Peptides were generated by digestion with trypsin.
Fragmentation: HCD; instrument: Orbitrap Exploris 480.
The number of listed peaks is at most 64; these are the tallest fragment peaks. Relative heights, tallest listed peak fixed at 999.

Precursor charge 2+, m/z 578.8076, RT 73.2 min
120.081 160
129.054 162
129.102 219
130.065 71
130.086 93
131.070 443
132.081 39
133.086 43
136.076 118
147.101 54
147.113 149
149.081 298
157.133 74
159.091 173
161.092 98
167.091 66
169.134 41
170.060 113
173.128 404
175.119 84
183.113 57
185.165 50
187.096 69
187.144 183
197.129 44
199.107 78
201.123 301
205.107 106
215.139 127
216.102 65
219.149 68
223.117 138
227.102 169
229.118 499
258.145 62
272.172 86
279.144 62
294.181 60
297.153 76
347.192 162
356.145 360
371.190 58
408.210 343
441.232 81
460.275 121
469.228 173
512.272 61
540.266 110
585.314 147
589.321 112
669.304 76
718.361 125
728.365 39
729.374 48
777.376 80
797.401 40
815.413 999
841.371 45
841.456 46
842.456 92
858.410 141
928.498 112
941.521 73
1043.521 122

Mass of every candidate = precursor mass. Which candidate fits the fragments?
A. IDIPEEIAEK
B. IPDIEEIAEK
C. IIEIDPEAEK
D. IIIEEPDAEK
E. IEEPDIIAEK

(A)

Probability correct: 99%
Fragment matches: y1-H2O+ = 129.102, y1-NH3+ = 130.086, y1+ = 147.113, a2+ = 201.123, b2+ = 229.118, y2-H2O+ = 258.145, y3+ = 347.192, int(PEE) = 356.145, y7++ = 408.210, y4+ = 460.275, int(IPEE) = 469.228, int(PEEIA) = 540.266, y5+ = 589.321, int(PEEIAE) = 669.304, y6+ = 718.361, y7-H2O+ = 797.401, y7+ = 815.413, y8+ = 928.498, y9+ = 1043.521